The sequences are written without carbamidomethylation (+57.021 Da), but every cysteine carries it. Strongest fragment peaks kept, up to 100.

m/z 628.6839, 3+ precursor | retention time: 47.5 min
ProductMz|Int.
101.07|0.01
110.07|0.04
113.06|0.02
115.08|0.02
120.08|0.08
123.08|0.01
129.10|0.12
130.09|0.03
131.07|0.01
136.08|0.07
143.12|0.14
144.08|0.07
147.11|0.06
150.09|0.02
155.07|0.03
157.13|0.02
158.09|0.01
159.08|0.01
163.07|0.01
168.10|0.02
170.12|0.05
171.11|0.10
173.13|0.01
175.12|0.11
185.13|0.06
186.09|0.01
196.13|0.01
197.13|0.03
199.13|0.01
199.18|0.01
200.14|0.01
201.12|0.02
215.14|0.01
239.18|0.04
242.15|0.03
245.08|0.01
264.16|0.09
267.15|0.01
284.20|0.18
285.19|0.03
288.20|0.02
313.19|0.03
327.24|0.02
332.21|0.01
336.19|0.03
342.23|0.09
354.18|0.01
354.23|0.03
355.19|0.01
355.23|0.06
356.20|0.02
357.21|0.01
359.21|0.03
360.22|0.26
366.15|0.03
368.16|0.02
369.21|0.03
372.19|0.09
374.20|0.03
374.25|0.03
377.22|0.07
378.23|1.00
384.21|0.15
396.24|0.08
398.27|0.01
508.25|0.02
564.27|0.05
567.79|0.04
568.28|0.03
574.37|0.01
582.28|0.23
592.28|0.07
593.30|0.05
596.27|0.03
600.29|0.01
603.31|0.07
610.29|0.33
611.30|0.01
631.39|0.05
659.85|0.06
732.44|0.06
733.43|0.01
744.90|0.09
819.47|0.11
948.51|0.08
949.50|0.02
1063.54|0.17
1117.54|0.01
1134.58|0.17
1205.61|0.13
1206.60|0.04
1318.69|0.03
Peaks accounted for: 175.12 -> y1, 374.25 -> y3, 574.37 -> y5, 631.39 -> y6, 732.44 -> y7, 819.47 -> y8, 948.51 -> y9, 1063.54 -> y10, 1134.58 -> y11, 567.79 -> y11++, 1205.61 -> y12, 603.31 -> y12++, 1318.69 -> y13, 659.85 -> y13++, 744.90 -> y15++, 158.09 -> y1-NH3, 1117.54 -> y11-NH3, 733.43 -> b8-NH3, 568.28 -> b12-NH3++, 284.20 -> int(GIL), 355.23 -> int(GILA)
ID: (ac)-APGKGILAADESTGSIAKR
Assignment confidence: 90%
Mods: acetylation on the N-terminus
Chemical formula: C80H138N24O28
Theoretical neutral mass: 1883.0112 Da
Intensity explained: 26%
Protein match: Fructose-bisphosphate aldolase A (ALDOA, P04075)
Protein positions: 25-43

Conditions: The sample under study is from Homo sapiens. The sample: strain: A431; material: cells; extract: streptavidin-enriched probe-labelled cysteine peptides; method: light/heavy isotopic azido-biotin labelling, quantification. Fragmented by HCD.